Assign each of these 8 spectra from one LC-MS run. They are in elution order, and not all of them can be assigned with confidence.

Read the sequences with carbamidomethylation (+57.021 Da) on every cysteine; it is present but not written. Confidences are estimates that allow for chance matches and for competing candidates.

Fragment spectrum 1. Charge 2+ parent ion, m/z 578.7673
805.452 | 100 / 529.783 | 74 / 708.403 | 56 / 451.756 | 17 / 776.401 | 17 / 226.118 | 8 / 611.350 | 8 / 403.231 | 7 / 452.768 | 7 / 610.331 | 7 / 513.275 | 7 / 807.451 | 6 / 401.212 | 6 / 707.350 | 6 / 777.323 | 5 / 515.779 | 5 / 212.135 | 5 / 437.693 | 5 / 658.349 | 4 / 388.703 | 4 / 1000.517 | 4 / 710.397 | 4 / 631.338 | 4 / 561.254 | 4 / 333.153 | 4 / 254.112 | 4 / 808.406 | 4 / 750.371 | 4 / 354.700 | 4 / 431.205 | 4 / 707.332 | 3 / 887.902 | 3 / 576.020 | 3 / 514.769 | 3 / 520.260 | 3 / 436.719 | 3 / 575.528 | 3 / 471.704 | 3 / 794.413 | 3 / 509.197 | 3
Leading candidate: SS[Phospho]PPPPLPER 0.75 or S[Phospho]SPPPPLPER 0.25
Too few site-determining ions to place the modification firmly.
Ions assigned (best match):
805.452 | 100 y7 / 529.783 | 74 precursor-H3PO4^2+ / 708.403 | 56 y6 / 451.756 | 17 y8^2+ / 776.401 | 17 ? / 226.118 | 8 ? / 611.350 | 8 y5 / 403.231 | 7 y7^2+ / 452.768 | 7 ? / 610.331 | 7 ? / 513.275 | 7 ? / 807.451 | 6 ? / 401.212 | 6 y3 / 707.350 | 6 ? / 777.323 | 5 ? / 515.779 | 5 ? / 212.135 | 5 ? / 437.693 | 5 ? / 658.349 | 4 b7-H3PO4 / 388.703 | 4 ? / 1000.517 | 4 ? / 710.397 | 4 ? / 631.338 | 4 internal-PPPLPE / 561.254 | 4 ? / 333.153 | 4 ? / 254.112 | 4 b3-H3PO4 / 808.406 | 4 ? / 750.371 | 4 ? / 354.700 | 4 y6^2+ / 431.205 | 4 ? / 707.332 | 3 ? / 887.902 | 3 ? / 576.020 | 3 ? / 514.769 | 3 ? / 520.260 | 3 ? / 436.719 | 3 ? / 575.528 | 3 ? / 471.704 | 3 ? / 794.413 | 3 ? / 509.197 | 3 ?

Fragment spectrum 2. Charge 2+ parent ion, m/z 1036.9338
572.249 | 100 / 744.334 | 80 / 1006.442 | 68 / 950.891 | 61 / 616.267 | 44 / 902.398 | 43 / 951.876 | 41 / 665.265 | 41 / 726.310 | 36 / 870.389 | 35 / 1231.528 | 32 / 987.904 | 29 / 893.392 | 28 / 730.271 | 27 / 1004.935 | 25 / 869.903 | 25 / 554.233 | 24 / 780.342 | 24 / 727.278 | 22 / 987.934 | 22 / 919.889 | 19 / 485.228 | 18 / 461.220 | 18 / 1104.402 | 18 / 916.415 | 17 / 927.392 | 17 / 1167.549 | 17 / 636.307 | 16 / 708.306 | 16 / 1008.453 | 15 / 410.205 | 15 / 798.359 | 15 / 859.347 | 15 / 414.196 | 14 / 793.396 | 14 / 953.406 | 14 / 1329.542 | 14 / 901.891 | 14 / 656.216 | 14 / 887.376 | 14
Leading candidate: TAPSAGMQPQPS[Phospho]LCSSAM[Oxidation]R 0.60 or TAPSAGMQPQPSLCS[Phospho]SAM[Oxidation]R 0.15 or TAPSAGMQPQPSLCSS[Phospho]AM[Oxidation]R 0.10
Too few site-determining ions to place the modification firmly.
Ions assigned (best match):
572.249 | 100 ? / 744.334 | 80 b8 / 1006.442 | 68 y9-H3PO4 / 950.891 | 61 y17^2+ / 616.267 | 44 b7 / 902.398 | 43 ? / 951.876 | 41 ? / 665.265 | 41 y11^2+ / 726.310 | 36 b8-H2O / 870.389 | 35 ? / 1231.528 | 32 y11-H3PO4 / 987.904 | 29 ? / 893.392 | 28 ? / 730.271 | 27 ? / 1004.935 | 25 ? / 869.903 | 25 ? / 554.233 | 24 ? / 780.342 | 24 ? / 727.278 | 22 y6 / 987.934 | 22 precursor-H3PO4^2+ / 919.889 | 19 ? / 485.228 | 18 b6 / 461.220 | 18 ? / 1104.402 | 18 y9 / 916.415 | 17 ? / 927.392 | 17 ? / 1167.549 | 17 ? / 636.307 | 16 ? / 708.306 | 16 ? / 1008.453 | 15 ? / 410.205 | 15 b5-H2O / 798.359 | 15 ? / 859.347 | 15 ? / 414.196 | 14 ? / 793.396 | 14 ? / 953.406 | 14 ? / 1329.542 | 14 y11 / 901.891 | 14 y17-H3PO4^2+ / 656.216 | 14 ? / 887.376 | 14 ?

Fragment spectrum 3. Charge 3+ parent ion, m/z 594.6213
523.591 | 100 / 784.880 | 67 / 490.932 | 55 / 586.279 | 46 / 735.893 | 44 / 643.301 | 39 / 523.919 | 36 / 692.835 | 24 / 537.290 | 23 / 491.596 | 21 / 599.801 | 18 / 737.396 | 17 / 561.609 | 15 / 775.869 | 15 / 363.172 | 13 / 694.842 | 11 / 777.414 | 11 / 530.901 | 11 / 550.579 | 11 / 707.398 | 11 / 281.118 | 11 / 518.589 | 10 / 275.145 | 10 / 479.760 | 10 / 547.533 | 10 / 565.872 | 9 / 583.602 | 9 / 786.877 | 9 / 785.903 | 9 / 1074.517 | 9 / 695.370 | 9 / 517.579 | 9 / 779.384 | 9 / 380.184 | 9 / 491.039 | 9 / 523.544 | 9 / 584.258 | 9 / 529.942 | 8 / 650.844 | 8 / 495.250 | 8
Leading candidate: VNPSVNPSIS[Phospho]PAHGVAR 0.80 or VNPSVNPS[Phospho]ISPAHGVAR 0.10
Too few site-determining ions to place the modification firmly.
Ions assigned (best match):
523.591 | 100 y15^3+ / 784.880 | 67 y15^2+ / 490.932 | 55 ? / 586.279 | 46 y11^2+ / 735.893 | 44 y15-H3PO4^2+ / 643.301 | 39 y12^2+ / 523.919 | 36 ? / 692.835 | 24 y13^2+ / 537.290 | 23 y11-H3PO4^2+ / 491.596 | 21 ? / 599.801 | 18 ? / 737.396 | 17 ? / 561.609 | 15 ? / 775.869 | 15 y15-H2O^2+ / 363.172 | 13 internal-PAHG / 694.842 | 11 ? / 777.414 | 11 ? / 530.901 | 11 ? / 550.579 | 11 ? / 707.398 | 11 y7 / 281.118 | 11 ? / 518.589 | 10 ? / 275.145 | 10 ? / 479.760 | 10 ? / 547.533 | 10 ? / 565.872 | 9 ? / 583.602 | 9 ? / 786.877 | 9 ? / 785.903 | 9 ? / 1074.517 | 9 y10 / 695.370 | 9 ? / 517.579 | 9 ? / 779.384 | 9 ? / 380.184 | 9 b4-H2O / 491.039 | 9 ? / 523.544 | 9 ? / 584.258 | 9 ? / 529.942 | 8 ? / 650.844 | 8 ? / 495.250 | 8 internal-PSVNP

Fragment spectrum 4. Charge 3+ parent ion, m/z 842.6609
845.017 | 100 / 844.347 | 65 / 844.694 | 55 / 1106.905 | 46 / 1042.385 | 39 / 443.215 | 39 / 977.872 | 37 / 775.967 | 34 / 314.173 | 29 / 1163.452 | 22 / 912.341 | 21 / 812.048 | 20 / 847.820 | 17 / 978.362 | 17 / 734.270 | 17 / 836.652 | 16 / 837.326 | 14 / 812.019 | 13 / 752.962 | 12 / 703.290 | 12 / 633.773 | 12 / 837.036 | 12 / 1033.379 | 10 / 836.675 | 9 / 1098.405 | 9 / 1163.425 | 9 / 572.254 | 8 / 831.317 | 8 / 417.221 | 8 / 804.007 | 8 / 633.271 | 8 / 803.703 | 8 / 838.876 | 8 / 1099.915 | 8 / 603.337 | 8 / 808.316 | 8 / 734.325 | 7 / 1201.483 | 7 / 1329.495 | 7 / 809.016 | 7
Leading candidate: AELEEMEEVHPS[Phospho]DEEEEDATK 0.60 or AELEEMEEVHPSDEEEEDAT[Phospho]K 0.30
Too few site-determining ions to place the modification firmly.
Ions assigned (best match):
845.017 | 100 ? / 844.347 | 65 ? / 844.694 | 55 ? / 1106.905 | 46 y18^2+ / 1042.385 | 39 y17^2+ / 443.215 | 39 b4 / 977.872 | 37 y16^2+ / 775.967 | 34 y19^3+ / 314.173 | 29 b3 / 1163.452 | 22 y19^2+ / 912.341 | 21 y15^2+ / 812.048 | 20 ? / 847.820 | 17 y14^2+ / 978.362 | 17 ? / 734.270 | 17 ? / 836.652 | 16 precursor-H2O^3+ / 837.326 | 14 ? / 812.019 | 13 ? / 752.962 | 12 ? / 703.290 | 12 b6 / 633.773 | 12 ? / 837.036 | 12 ? / 1033.379 | 10 y17-H2O^2+ / 836.675 | 9 ? / 1098.405 | 9 y18-NH3^2+ / 1163.425 | 9 ? / 572.254 | 8 b5 / 831.317 | 8 ? / 417.221 | 8 ? / 804.007 | 8 ? / 633.271 | 8 ? / 803.703 | 8 ? / 838.876 | 8 ? / 1099.915 | 8 ? / 603.337 | 8 ? / 808.316 | 8 ? / 734.325 | 7 y13-H3PO4^2+ / 1201.483 | 7 ? / 1329.495 | 7 y11 / 809.016 | 7 ?

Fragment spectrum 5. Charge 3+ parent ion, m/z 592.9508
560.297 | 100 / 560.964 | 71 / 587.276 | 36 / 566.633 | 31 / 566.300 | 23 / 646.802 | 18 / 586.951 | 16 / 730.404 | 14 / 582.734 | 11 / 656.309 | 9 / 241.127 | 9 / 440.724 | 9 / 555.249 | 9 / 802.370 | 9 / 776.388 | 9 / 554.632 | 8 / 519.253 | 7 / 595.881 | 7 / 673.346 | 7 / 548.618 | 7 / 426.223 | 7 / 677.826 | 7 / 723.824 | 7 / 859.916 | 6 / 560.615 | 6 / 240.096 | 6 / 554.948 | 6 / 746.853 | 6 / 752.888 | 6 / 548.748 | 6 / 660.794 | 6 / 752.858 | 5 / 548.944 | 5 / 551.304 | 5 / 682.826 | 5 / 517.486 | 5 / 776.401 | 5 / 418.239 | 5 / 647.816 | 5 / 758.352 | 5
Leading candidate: REHGPFRS[Phospho]VEDLVR 0.90
Ions assigned:
560.297 | 100 precursor-H3PO4^3+ / 560.964 | 71 ? / 587.276 | 36 precursor-NH3^3+ / 566.633 | 31 ? / 566.300 | 23 ? / 646.802 | 18 b11-H3PO4^2+ / 586.951 | 16 precursor-H2O^3+ / 730.404 | 14 y6 / 582.734 | 11 ? / 656.309 | 9 ? / 241.127 | 9 ? / 440.724 | 9 b7^2+ / 555.249 | 9 ? / 802.370 | 9 y13-NH3^2+ / 776.388 | 9 ? / 554.632 | 8 ? / 519.253 | 7 ? / 595.881 | 7 ? / 673.346 | 7 ? / 548.618 | 7 ? / 426.223 | 7 ? / 677.826 | 7 y11^2+ / 723.824 | 7 ? / 859.916 | 6 ? / 560.615 | 6 ? / 240.096 | 6 ? / 554.948 | 6 ? / 746.853 | 6 ? / 752.888 | 6 b13-H3PO4^2+ / 548.748 | 6 ? / 660.794 | 6 ? / 752.858 | 5 ? / 548.944 | 5 ? / 551.304 | 5 ? / 682.826 | 5 ? / 517.486 | 5 ? / 776.401 | 5 ? / 418.239 | 5 ? / 647.816 | 5 ? / 758.352 | 5 ?

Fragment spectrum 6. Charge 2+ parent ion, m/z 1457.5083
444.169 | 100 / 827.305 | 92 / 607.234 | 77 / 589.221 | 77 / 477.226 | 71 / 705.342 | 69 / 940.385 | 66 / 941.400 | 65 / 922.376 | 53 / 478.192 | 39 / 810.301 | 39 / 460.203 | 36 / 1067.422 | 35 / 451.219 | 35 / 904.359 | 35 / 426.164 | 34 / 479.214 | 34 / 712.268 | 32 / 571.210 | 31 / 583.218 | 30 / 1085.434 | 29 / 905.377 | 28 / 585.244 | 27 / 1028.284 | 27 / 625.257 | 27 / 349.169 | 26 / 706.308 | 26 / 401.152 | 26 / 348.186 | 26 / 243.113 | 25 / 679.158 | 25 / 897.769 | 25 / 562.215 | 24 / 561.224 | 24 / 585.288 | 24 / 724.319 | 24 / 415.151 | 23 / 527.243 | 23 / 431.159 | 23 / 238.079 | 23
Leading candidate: ESTGSYSDLYPDSDDS[Phospho]S[Phospho]EDQVENSK 0.45 or ESTGSYSDLYPDS[Phospho]DDSS[Phospho]EDQVENSK 0.30 or ESTGSYSDLYPDS[Phospho]DDS[Phospho]SEDQVENSK 0.10
Too few site-determining ions to place the modification firmly.
Ions assigned (best match):
444.169 | 100 b5-H2O / 827.305 | 92 b8 / 607.234 | 77 b6-H2O / 589.221 | 77 ? / 477.226 | 71 y4 / 705.342 | 69 ? / 940.385 | 66 b9 / 941.400 | 65 ? / 922.376 | 53 b9-H2O / 478.192 | 39 ? / 810.301 | 39 ? / 460.203 | 36 y4-NH3 / 1067.422 | 35 ? / 451.219 | 35 ? / 904.359 | 35 ? / 426.164 | 34 ? / 479.214 | 34 internal-YSDL / 712.268 | 32 b7 / 571.210 | 31 ? / 583.218 | 30 ? / 1085.434 | 29 b10-H2O / 905.377 | 28 ? / 585.244 | 27 ? / 1028.284 | 27 ? / 625.257 | 27 b6 / 349.169 | 26 ? / 706.308 | 26 ? / 401.152 | 26 ? / 348.186 | 26 y3 / 243.113 | 25 ? / 679.158 | 25 ? / 897.769 | 25 y15-NH3^2+ / 562.215 | 24 ? / 561.224 | 24 ? / 585.288 | 24 ? / 724.319 | 24 ? / 415.151 | 23 ? / 527.243 | 23 ? / 431.159 | 23 ? / 238.079 | 23 ?

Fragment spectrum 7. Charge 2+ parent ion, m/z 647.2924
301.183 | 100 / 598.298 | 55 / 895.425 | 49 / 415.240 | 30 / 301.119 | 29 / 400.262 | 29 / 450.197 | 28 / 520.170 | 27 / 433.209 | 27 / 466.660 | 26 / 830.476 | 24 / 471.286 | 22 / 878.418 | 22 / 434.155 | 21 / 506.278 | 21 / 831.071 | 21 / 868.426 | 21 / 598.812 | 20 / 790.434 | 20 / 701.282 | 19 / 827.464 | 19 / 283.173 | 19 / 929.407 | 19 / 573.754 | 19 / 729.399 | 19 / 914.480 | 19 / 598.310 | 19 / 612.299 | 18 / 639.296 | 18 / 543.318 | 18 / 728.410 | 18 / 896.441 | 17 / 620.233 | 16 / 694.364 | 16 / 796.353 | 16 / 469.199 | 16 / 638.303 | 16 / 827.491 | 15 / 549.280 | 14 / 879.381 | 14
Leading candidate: DS[Phospho]PSVWAAVPGK 0.95
Ions assigned:
301.183 | 100 y3 / 598.298 | 55 ? / 895.425 | 49 b9-H3PO4 / 415.240 | 30 ? / 301.119 | 29 ? / 400.262 | 29 ? / 450.197 | 28 ? / 520.170 | 27 ? / 433.209 | 27 ? / 466.660 | 26 ? / 830.476 | 24 ? / 471.286 | 22 y5 / 878.418 | 22 ? / 434.155 | 21 ? / 506.278 | 21 y10^2+ / 831.071 | 21 ? / 868.426 | 21 ? / 598.812 | 20 precursor-H3PO4^2+ isotope / 790.434 | 20 ? / 701.282 | 19 ? / 827.464 | 19 y8 / 283.173 | 19 y3-H2O / 929.407 | 19 ? / 573.754 | 19 ? / 729.399 | 19 ? / 914.480 | 19 ? / 598.310 | 19 precursor-H3PO4^2+ / 612.299 | 18 ? / 639.296 | 18 ? / 543.318 | 18 ? / 728.410 | 18 y7 / 896.441 | 17 ? / 620.233 | 16 ? / 694.364 | 16 ? / 796.353 | 16 b8-H3PO4 / 469.199 | 16 ? / 638.303 | 16 ? / 827.491 | 15 ? / 549.280 | 14 ? / 879.381 | 14 ?

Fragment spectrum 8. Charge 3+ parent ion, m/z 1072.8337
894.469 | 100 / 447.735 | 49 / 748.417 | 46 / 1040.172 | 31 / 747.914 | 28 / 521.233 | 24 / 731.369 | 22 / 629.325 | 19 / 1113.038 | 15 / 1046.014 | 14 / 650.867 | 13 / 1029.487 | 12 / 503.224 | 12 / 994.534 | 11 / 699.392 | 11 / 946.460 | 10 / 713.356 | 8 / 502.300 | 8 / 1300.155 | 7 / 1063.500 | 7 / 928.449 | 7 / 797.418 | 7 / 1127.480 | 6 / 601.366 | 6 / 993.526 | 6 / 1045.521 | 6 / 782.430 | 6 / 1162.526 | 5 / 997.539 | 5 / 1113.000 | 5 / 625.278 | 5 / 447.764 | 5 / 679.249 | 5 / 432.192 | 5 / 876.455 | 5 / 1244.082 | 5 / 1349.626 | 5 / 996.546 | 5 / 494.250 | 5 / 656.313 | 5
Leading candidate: ASGSFAPISQT[Phospho]PPSFS[Phospho]PPPPLVPPAPEDLR 0.80 or ASGSFAPIS[Phospho]QTPPSFS[Phospho]PPPPLVPPAPEDLR 0.10
Too few site-determining ions to place the modification firmly.
Ions assigned (best match):
894.469 | 100 y8 / 447.735 | 49 y8^2+ / 748.417 | 46 y14^2+ isotope / 1040.172 | 31 precursor-H3PO4^3+ / 747.914 | 28 y14^2+ / 521.233 | 24 b6 / 731.369 | 22 b8 / 629.325 | 19 y5 / 1113.038 | 15 ? / 1046.014 | 14 ? / 650.867 | 13 y12^2+ / 1029.487 | 12 b11-H3PO4 / 503.224 | 12 b6-H2O / 994.534 | 11 ? / 699.392 | 11 y13^2+ / 946.460 | 10 b10 / 713.356 | 8 b8-H2O / 502.300 | 8 internal-PPPPL / 1300.155 | 7 ? / 1063.500 | 7 ? / 928.449 | 7 b10-H2O / 797.418 | 7 y7 / 1127.480 | 6 b11 / 601.366 | 6 internal-PPPPLV / 993.526 | 6 y9 / 1045.521 | 6 y19^2+ / 782.430 | 6 y15-H3PO4^2+ / 1162.526 | 5 ? / 997.539 | 5 ? / 1113.000 | 5 ? / 625.278 | 5 ? / 447.764 | 5 ? / 679.249 | 5 ? / 432.192 | 5 b5-H2O / 876.455 | 5 y8-H2O / 1244.082 | 5 ? / 1349.626 | 5 ? / 996.546 | 5 y19-H3PO4^2+ / 494.250 | 5 ? / 656.313 | 5 ?

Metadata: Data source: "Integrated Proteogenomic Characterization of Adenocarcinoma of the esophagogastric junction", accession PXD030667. In terms of species, the sample is from Homo sapiens. The proteins underwent trypsin digestion. Instrument for these spectra: autoflex.